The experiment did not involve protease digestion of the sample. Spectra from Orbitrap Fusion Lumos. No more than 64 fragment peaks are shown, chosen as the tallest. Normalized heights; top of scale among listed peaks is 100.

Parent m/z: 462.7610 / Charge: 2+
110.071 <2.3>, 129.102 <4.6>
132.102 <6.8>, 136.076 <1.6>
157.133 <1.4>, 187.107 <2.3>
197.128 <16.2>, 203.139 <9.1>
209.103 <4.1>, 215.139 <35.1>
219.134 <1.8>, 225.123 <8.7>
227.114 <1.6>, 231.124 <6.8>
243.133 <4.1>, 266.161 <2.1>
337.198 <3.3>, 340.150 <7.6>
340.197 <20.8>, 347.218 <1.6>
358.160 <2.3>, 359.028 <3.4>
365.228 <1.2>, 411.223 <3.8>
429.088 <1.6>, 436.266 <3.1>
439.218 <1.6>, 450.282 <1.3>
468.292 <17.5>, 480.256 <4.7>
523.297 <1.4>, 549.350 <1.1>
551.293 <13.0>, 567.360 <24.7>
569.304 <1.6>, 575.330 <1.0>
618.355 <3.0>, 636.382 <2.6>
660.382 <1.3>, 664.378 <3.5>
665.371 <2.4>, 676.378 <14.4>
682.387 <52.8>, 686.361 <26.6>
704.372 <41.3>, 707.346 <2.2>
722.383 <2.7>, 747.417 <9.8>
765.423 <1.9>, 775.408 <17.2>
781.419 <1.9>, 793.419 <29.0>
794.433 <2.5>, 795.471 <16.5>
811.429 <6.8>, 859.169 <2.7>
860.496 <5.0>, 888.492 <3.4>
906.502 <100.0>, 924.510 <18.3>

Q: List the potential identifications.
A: ELDVKHAL, 99%

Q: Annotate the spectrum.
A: 132.102: y1, 203.139: y2, 340.197: y3, 468.292: y4, 567.360: y5, 682.387: y6, 795.471: y7, 243.133: b2, 358.160: b3, 722.383: b6, 793.419: b7, 450.282: y4-H2O, 664.378: y6-H2O, 225.123: b2-H2O, 340.150: b3-H2O, 439.218: b4-H2O, 704.372: b6-H2O, 775.408: b7-H2O, 215.139: a2, 765.423: a7, 924.510: precursor, 209.103: int(HA), 266.161: int(KH), 337.198: int(KHA), 365.228: int(VKH), 436.266: int(VKHA), 480.256: int(DVKH), 110.071: H immonium

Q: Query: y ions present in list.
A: y1, y2, y3, y4, y5, y6 and y7.